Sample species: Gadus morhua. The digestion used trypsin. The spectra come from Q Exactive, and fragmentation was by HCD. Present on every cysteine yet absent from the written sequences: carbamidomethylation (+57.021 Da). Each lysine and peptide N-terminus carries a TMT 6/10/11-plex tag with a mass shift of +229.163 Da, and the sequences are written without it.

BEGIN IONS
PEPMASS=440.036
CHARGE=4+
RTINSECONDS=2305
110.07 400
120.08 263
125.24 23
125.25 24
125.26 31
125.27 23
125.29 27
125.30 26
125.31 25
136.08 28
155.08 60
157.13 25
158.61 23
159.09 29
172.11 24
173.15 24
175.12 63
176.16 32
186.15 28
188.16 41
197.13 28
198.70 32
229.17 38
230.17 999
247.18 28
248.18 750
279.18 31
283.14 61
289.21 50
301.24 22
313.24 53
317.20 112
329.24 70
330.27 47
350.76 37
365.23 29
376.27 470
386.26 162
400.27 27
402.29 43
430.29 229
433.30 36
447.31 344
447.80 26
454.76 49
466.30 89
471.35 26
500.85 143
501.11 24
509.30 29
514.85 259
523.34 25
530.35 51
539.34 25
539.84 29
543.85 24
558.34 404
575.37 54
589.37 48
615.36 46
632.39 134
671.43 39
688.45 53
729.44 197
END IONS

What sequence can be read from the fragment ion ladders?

The precursor appears at m/z 440.036 with charge 4+; its neutral mass is 1756.115 Da.

Stepping through the y ions from the C-terminus, beginning from water plus a proton (19.018):
y1 376.27: +357.25 = K(+229.16)
y2 447.31: +71.04 = A
y3 575.37: +128.06 = Q
y4 632.39: +57.02 = G
y5 729.44: +97.05 = P
Between the last y ion and the whole peptide (MH+): 1027.68 = unidentified residues

b ions: N-terminus first, starting mass one proton (1.007):
b1 317.20: +316.19 = S with the terminal +229.16
b2 430.29: +113.09 = L/I
b3 558.34: +128.05 = Q
b4 671.43: +113.09 = L/I

Across the two ladders, b 671.43 to the complement of y 729.44: 357.26 = K(+229.16)

Peptide: SLQLKPGQAK | calculated mass: 1756.118 Da. Caveat: nothing in these steps tells L from I.

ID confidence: 0.99
Matched peaks: {"whole tag": 230.17, "internal-PGQ": 283.14, "a1": 289.21, "b1": 317.20, "y5++": 365.23, "y1": 376.27, "a2": 402.29, "b2": 430.29, "y2": 447.31, "b5++": 514.85, "a3": 530.35, "y6++": 543.85, "b3": 558.34, "y3": 575.37, "y4-NH3": 615.36, "y4": 632.39, "b4": 671.43, "y5": 729.44}